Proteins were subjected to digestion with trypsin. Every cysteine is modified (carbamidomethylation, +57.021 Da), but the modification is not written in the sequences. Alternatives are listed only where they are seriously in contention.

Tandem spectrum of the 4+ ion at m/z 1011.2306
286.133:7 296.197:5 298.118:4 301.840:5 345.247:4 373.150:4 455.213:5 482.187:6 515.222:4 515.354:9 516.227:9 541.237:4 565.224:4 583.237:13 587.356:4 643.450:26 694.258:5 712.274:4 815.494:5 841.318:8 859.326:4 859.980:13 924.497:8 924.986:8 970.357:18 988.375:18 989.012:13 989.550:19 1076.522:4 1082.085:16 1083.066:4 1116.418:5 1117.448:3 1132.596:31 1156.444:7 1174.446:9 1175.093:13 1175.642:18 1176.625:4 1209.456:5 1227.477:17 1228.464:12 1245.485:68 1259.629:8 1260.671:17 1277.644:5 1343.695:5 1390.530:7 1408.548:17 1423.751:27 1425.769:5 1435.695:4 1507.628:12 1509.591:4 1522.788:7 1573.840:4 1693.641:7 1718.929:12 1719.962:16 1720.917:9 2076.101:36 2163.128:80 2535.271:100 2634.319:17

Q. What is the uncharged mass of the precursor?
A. The neutral mass is 4040.893 Da, from (m/z − 1.00728) × 4.

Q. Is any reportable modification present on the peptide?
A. No modification to report.

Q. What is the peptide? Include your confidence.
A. ETGPDTEEEWAYVGEWSVEEPVVYKGMEGDKGLVVK
Confidence: 0.99

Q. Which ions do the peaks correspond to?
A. 296.197 [int(PVV)]; 345.247 [y3]; 373.150 [int(GEW)]; 455.213 [int(VEEP)]; 482.187 [b5-H2O]; 515.354 [y5]; 583.237 [b6-H2O]; 587.356 [int(PVVYK)]; 643.450 [y6]; 712.274 [b7-H2O]; 815.494 [y8]; 841.318 [b8-H2O]; 859.326 [b8]; 859.980 [y16++]; 924.497 [y17++]; 970.357 [b9-H2O]; 988.375 [b9]; 989.012 [y18++]; 1082.085 [y20++]; 1132.596 [y11]; 1156.444 [b10-H2O]; 1174.446 [b10]; 1175.093 [y21++]; 1227.477 [b11-H2O]; 1245.485 [b11]; 1259.629 [y23-NH3++]; 1390.530 [b12-H2O]; 1408.548 [b12]; 1423.751 [y13]; 1507.628 [b13]; 1718.929 [y16]; 2076.101 [y19]; 2163.128 [y20]; 2535.271 [y23]; 2634.319 [y24]

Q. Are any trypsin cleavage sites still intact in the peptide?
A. The chain stayed uncut after K25 and K31, which makes 2.

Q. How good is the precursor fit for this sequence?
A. The computed m/z is 1011.2292; the error is therefore +1.4 ppm.

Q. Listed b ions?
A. b8, b9, b10, b11, b12 and b13.